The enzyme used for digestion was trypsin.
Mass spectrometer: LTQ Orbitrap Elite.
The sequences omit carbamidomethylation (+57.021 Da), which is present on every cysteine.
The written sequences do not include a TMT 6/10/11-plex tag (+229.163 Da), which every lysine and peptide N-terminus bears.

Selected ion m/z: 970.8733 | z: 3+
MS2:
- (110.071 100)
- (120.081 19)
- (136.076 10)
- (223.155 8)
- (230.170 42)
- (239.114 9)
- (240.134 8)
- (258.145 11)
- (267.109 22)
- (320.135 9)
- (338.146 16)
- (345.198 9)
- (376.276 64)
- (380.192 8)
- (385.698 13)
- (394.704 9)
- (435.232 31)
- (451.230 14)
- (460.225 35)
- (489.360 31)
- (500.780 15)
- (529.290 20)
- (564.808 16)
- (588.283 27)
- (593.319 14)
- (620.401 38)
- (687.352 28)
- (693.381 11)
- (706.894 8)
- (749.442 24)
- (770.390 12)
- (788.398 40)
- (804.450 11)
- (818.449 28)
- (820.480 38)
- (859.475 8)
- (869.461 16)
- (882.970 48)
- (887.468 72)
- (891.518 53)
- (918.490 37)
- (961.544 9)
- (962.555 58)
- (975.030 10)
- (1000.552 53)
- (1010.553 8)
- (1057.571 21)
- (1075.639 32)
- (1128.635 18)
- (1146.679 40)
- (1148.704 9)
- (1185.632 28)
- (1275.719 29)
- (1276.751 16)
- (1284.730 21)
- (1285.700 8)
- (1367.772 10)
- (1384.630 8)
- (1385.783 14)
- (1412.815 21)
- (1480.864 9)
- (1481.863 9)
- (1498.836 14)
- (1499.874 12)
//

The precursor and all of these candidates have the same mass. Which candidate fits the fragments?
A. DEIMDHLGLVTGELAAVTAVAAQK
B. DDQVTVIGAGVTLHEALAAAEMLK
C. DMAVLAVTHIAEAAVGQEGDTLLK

The answer is DDQVTVIGAGVTLHEALAAAEMLK, option B. The b and y ion matches total 2 for A, 26 for B and 3 for C.

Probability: 0.99
Interpreted peaks:
* 110.071 = H immonium
* 230.170 = cleaved tag
* 239.114 = internal-HE-CO
* 240.134 = internal-GVT-H2O
* 258.145 = internal-GVT
* 267.109 = internal-HE
* 320.135 = internal-HEA-H2O
* 338.146 = internal-HEA
* 345.198 = b1
* 376.276 = y1
* 380.192 = internal-LHE
* 451.230 = internal-LHEA
* 460.225 = b2
* 489.360 = y2
* 588.283 = b3
* 620.401 = y3
* 687.352 = b4
* 706.894 = y11++
* 749.442 = y4
* 770.390 = b5-H2O
* 788.398 = b5
* 818.449 = b14++
* 820.480 = y5
* 859.475 = a6
* 869.461 = b6-H2O
* 882.970 = b15++
* 887.468 = b6
* 891.518 = y6
* 918.490 = b16++
* 962.555 = y7
* 975.030 = b17++
* 1000.552 = b7
* 1010.553 = b18++
* 1057.571 = b8
* 1075.639 = y8
* 1146.679 = y9
* 1185.632 = b10
* 1275.719 = y10
* 1498.836 = b13